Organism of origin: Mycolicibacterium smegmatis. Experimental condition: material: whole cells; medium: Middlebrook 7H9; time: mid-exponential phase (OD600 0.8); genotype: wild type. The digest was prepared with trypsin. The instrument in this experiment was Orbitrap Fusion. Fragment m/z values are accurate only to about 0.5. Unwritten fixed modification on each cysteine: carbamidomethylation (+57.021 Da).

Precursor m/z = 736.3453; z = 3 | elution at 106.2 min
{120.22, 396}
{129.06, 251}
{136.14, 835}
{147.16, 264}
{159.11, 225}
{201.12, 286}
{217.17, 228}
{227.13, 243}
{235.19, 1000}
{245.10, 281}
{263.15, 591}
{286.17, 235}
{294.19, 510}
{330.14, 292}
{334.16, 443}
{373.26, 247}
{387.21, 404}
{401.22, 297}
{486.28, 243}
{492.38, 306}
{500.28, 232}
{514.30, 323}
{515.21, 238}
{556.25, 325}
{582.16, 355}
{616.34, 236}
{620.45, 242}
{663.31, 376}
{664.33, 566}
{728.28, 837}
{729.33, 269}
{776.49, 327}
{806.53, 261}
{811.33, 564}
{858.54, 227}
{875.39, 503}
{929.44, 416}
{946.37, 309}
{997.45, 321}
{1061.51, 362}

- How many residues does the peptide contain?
  20 residues.

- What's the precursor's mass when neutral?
  First m/z − 1.00728, then × 3: 2206.014 Da.

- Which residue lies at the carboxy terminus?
  Residue: lysine (K).

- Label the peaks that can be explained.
  147.16	y1+
294.19	y2+
556.25	y4+
728.28	y6+
875.39	y7+
946.37	y8+
1061.51	y9+
263.15	b2+
334.16	b3+
663.31	b6+
776.49	b7+
129.06	y1-H2O+
245.10	b2-H2O+
500.28	b10-H2O++
235.19	a2+
120.22	imm(F)
136.14	imm(Y)
729.33	y6+ 13C

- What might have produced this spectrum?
  YVALTDILGAEDAFGDM(ox)DFK
Probability: 0.99

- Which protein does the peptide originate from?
  Polyribonucleotide nucleotidyltransferase (pnp, A0QVQ5), residues 515 to 534.

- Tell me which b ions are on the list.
  b2, b3, b6 and b7.

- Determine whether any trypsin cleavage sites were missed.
  None were missed.

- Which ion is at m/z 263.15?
  The m/z 263.15 peak is b2+, meaning the first 2 residues (YV), charge 1+.